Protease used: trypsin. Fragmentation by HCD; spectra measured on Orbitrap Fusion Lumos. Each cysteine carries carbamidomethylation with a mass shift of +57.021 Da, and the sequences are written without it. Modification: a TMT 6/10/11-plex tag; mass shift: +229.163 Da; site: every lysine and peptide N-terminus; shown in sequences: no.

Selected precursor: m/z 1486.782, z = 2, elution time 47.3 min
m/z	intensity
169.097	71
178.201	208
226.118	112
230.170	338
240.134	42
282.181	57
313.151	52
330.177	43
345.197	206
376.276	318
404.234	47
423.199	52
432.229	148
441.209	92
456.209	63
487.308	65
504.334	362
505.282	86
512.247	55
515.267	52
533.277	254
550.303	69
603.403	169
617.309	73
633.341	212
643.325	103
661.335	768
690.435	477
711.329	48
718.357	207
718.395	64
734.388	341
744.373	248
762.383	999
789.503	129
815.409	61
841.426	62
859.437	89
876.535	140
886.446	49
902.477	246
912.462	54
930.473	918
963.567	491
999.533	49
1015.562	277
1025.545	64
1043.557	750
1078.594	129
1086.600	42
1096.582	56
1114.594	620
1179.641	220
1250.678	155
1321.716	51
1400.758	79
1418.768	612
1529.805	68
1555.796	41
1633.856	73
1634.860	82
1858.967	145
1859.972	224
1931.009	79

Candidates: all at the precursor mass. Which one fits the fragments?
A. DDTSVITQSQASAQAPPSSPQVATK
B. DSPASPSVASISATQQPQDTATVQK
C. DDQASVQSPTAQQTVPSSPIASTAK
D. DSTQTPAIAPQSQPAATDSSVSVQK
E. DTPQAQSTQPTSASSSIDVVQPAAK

(D)
Compare the matched b and y ions: 2 for A, 6 for B, 2 for C, 23 for D and 2 for E.

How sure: secure, 99%
What each peak is:
b5	762.383
b7	930.473
b4	661.335
b8	1043.557
b9	1114.594
y12	1418.768
y7	963.567
y4	690.435
y2	504.334
a5	734.388
tag ion	230.170
y1	376.276
a8	1015.562
b3	533.277
b5-H2O	744.373
a7	902.477
y16 M+1	1859.972
y9	1179.641
a4	633.341
b1	345.197
y3	603.403
y10	1250.678
b2	432.229
y16	1858.967
y6	876.535
y5	789.503
y8	1078.594
PQ internal	226.118
b4-H2O	643.325
PQSQ internal	441.209
b6	859.437
a3	505.282
y14 M+1	1634.860
y12-H2O	1400.758
y14	1633.856
PA internal	169.097
y13-NH3	1529.805
y2-NH3	487.308
b8-H2O	1025.545
PAATD internal	456.209
b6-H2O	841.426
PAI internal	282.181
b9-H2O	1096.582
b7-H2O	912.462
b3-H2O	515.267
PQS internal	313.151
y11	1321.716
a2	404.234
PAA internal	240.134
a9	1086.600